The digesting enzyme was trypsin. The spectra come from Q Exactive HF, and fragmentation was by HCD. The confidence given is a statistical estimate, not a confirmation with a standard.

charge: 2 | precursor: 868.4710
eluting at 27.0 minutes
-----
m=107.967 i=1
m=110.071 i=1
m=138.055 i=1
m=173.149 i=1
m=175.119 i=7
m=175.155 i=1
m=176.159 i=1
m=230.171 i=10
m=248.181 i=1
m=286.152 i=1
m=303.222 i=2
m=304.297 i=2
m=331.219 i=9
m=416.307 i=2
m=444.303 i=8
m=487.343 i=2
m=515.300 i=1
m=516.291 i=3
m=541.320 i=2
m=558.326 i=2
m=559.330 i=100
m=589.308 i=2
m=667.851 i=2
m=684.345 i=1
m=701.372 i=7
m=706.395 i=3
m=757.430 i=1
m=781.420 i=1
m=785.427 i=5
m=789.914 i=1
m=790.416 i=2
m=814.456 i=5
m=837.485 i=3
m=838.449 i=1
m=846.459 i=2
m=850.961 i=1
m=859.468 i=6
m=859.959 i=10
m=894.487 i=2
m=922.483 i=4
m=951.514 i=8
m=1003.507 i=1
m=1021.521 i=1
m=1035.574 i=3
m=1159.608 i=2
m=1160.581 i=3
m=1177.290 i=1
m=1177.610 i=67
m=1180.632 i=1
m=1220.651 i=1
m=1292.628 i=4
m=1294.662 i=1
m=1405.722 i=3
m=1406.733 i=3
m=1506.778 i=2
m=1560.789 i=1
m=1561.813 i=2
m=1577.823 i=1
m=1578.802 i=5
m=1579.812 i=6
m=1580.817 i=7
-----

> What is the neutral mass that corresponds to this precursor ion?
The value is 1734.927 Da, the product of (m/z − 1.00728) and 2.

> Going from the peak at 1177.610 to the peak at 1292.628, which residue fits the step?
The gap equals 115.018 and corresponds to aspartate (D), which has a residue mass of 115.027.

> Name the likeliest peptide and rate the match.
[+229.1629]-TLDPEHLGQGGVQR (prob. 99%)

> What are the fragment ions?
imm H 110.071, y1 175.119, tag ion 230.171, y2-NH3 286.152, a1 303.222, b1 331.219, a2 416.307, b2 444.303, y5 516.291, b3-H2O 541.320, b3 559.330, y11^2+ 589.308, b11^2+ 667.851, y7-NH3 684.345, y7 701.372, a5 757.430, b13^2+ 781.420, b5 785.427, y8 814.456, p-H2O^2+ 859.468, p-NH3^2+ 859.959, a6 894.487, b6 922.483, y9 951.514, b7 1035.574, y11-H2O 1159.608, y11-NH3 1160.581, y11 1177.610, b9 1220.651, y12 1292.628, y13 1405.722, y13 isotope 1406.733, b13 1561.813

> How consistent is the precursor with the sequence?
Calculation gives m/z 868.4681, hence an error of +3.4 ppm.

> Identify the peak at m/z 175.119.
The peak at m/z 175.119 is the ion y1, which here means the last residue (R), charge 1+.

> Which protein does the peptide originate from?
Complement C3 (C3, A6KQR3), residues 946 to 959.

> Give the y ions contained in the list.
y1, y5, y7, y8, y9, y11, y12 and y13.